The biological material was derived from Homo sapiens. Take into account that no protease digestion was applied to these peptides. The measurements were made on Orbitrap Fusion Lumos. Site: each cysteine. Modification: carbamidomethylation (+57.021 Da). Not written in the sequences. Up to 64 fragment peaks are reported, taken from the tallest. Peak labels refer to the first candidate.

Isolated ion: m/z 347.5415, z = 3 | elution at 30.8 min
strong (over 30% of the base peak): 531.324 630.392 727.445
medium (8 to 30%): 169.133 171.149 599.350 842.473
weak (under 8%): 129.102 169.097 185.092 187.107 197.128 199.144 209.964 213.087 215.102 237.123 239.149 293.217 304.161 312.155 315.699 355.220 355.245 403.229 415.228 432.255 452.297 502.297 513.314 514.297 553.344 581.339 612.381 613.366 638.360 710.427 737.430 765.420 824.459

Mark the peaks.
432.26 is y3+ +REK | 531.32 is y4+ +V | 630.39 is y5+ +V | 315.70 is y5++ | 727.45 is y6+ +P | 842.47 is y7+ +D | 199.14 is b2+ +VV | 129.10 is y1-H2O+ | 415.23 is y3-NH3+ | 513.31 is y4-H2O+ | 514.30 is y4-NH3+ | 612.38 is y5-H2O+ | 613.37 is y5-NH3+ | 355.22 is y6-H2O++ | 824.46 is y7-H2O+ | 171.15 is a2+ | 169.13 is int(PV-CO) | 185.09 is int(DP-CO) | 187.11 is int(VD-CO) | 197.13 is int(PV) | 213.09 is int(DP) | 215.10 is int(VD) | 312.16 is int(VDP) | 355.25 is int(VVR) | 452.30 is int(PVVR) | 581.34 is int(PVVRE)

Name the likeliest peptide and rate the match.
VVDPVVREK
Match confidence: 99%

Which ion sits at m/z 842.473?
m/z 842.473 = y7+; the last 7 residues (DPVVREK), charge 1+.

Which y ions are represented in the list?
y3, y4, y5, y6 and y7.